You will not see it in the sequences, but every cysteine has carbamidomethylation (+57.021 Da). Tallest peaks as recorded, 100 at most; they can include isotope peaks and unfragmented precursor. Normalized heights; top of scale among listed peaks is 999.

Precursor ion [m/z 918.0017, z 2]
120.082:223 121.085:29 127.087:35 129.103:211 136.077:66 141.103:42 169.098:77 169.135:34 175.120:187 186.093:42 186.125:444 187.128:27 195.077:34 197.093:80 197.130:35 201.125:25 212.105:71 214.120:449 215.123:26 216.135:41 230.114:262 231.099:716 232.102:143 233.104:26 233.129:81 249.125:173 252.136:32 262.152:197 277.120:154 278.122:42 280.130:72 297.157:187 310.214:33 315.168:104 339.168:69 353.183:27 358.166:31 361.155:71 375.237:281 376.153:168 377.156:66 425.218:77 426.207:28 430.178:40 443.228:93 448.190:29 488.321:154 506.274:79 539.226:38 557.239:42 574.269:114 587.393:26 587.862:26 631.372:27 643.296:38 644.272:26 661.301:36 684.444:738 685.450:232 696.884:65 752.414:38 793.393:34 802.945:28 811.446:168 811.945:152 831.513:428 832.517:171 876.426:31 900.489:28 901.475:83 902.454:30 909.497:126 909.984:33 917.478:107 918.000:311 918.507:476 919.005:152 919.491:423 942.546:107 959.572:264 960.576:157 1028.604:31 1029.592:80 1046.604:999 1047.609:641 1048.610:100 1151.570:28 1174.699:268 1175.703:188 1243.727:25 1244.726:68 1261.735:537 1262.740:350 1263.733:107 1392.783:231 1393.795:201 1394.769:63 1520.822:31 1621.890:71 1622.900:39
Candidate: NVTQMSKSQFPVILSR
Est. probability: 99%
Elemental formula: C80H135N23O24S; Calculated mass: 1833.9771 Da; Error: +6.4 ppm; Intensity explained: 74%; Taxon: Homo sapiens; Order not fixed by the main ion series: N1-V2
Matched peaks:
* 120.082 = imm. F
* 121.085 = imm. F+i
* 169.135 = int PV-CO
* 175.120 = y1
* 186.125 = a2
* 187.128 = a2+i
* 197.093 = b2-NH3
* 197.130 = int PV
* 201.125 = int VT
* 212.105 = int TQ-H2O
* 214.120 = b2
* 215.123 = b2+i
* 216.135 = int SK
* 230.114 = int TQ
* 262.152 = y2
* 297.157 = b3-H2O
* 310.214 = int PVI
* 315.168 = b3
* 361.155 = int TQM
* 375.237 = y3
* 425.218 = b4-H2O
* 443.228 = b4
* 448.190 = int TQMS
* 488.321 = y4
* 557.239 = b5-NH3
* 574.269 = b5
* 587.393 = y5
* 631.372 = y11(2+)
* 643.296 = b6-H2O
* 644.272 = b6-NH3
* 661.301 = b6
* 684.444 = y6
* 685.450 = y6+i
* 752.414 = y13-NH3(2+)
* 811.446 = y14(2+)
* 811.945 = y14(2+)+i
* 831.513 = y7
* 832.517 = y7+i
* 876.426 = b8
* 918.000 = parent(2+)
* 918.507 = parent(2+)+i
* 919.005 = parent(2+)+2i
* 942.546 = y8-NH3
* 959.572 = y8
* 960.576 = y8+i
* 1028.604 = y9-H2O
* 1046.604 = y9
* 1047.609 = y9+i
* 1048.610 = y9+2i
* 1174.699 = y10
* 1175.703 = y10+i
* 1243.727 = y11-H2O
* 1261.735 = y11
* 1262.740 = y11+i
* 1263.733 = y11+2i
* 1392.783 = y12
* 1393.795 = y12+i
* 1520.822 = y13
* 1621.890 = y14
* 1622.900 = y14+i

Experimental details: The sample was sourced from Homo sapiens. The digestion used trypsin. Fragmentation technique: HCD.